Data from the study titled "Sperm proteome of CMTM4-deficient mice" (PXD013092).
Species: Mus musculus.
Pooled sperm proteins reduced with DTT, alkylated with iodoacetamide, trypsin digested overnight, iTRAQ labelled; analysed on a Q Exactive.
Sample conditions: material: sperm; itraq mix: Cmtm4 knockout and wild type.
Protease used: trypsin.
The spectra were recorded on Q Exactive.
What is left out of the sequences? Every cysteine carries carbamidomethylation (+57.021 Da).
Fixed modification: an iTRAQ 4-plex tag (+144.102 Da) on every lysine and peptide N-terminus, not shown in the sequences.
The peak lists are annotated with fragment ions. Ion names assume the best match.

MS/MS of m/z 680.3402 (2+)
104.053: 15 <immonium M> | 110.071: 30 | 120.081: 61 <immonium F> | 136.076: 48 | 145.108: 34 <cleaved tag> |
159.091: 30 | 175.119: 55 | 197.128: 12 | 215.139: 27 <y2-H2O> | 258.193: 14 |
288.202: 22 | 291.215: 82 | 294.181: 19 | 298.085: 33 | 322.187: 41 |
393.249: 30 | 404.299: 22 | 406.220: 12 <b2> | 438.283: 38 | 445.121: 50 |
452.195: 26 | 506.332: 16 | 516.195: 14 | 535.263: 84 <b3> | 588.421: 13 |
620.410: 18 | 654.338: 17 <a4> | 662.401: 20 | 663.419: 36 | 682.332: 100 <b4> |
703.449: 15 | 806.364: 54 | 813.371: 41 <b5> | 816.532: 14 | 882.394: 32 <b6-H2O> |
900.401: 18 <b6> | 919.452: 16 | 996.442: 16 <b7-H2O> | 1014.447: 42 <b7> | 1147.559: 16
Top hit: FNEFMSNILT
Match probability: 99%
Modified residues: only the fixed ones | Chemical formula: C59[13C]3H94N13[15N]O18S | Monoisotopic mass: 1358.6662 Da | Mass error: -0.3 ppm | Intensity explained: 39% | Cleavages seen: 6 of 9 | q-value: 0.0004 | Taxon: Mus musculus